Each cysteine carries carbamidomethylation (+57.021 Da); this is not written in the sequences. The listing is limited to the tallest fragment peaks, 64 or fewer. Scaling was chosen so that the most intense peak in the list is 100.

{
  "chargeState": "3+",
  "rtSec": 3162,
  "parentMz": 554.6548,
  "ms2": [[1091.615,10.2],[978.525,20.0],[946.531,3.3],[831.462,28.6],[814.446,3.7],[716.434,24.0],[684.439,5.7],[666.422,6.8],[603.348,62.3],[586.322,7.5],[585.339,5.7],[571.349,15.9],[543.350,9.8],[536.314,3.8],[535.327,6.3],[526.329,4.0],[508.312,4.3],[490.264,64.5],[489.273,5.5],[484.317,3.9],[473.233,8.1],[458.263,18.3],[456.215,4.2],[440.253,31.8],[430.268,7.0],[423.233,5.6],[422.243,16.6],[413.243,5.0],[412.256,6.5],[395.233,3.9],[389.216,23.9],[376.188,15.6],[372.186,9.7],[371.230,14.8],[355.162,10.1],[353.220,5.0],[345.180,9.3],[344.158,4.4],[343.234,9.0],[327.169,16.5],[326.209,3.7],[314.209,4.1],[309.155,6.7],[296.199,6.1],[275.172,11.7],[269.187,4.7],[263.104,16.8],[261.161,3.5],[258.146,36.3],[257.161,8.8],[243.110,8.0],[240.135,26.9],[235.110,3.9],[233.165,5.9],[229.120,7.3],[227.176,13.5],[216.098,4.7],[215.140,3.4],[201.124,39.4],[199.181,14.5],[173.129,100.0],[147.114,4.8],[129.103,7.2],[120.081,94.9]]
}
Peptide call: SLGSLILFDILTNQK
Posterior probability: 0.99
Modified residues: none; Calculated monoisotopic mass: 1660.9400 Da; Precursor mass error: +1.6 ppm; Intensity explained: 89%; Cleavages seen: 13 of 14; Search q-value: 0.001; Protein match: Triacylglycerol hydrolase DDHD2 (DDHD2, O94830); Position in protein: 351-365; Species: Homo sapiens; Residues the ladder does not order: S1-L2
Labelled peaks:
imm(F) 120.081
y1-H2O 129.103
y1 147.114
a2 173.129
int LI-CO 199.181
b2 201.124
int LT 215.140
int TN 216.098
int LI 227.176
int DI 229.120
int LF-CO 233.165
int FD-CO 235.110
b3-H2O 240.135
int NQ 243.110
y2-H2O 257.161
b3 258.146
int LF 261.161
int FD 263.104
y2 275.172
int SLI-H2O 296.199
int SLI 314.209
b4-H2O 327.169
int TNQ 344.158
b4 345.180
int LGSL 371.230
y3-NH3 372.186
int LFD 376.188
y3 389.216
a5 430.268
b5-H2O 440.253
b5 458.263
y4-NH3 473.233
int ILFD 489.273
y4 490.264
a6 543.350
b6 571.349
y5-H2O 585.339
y5-NH3 586.322
y5 603.348
b7-H2O 666.422
b7 684.439
y6 716.434
y7 831.462
b9 946.531
y8 978.525
y9 1091.615

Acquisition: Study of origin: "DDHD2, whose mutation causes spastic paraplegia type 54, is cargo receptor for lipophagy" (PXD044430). organism=Homo sapiens. Conditions of this sample: strain: 293T; material: cell lysate; genotype: FLAG-DDHD2 overexpression; treatment: oleic acid; extract: anti-FLAG immunoprecipitation. Digested with trypsin. MS2 spectra: HCD, acquired on Orbitrap Fusion Lumos.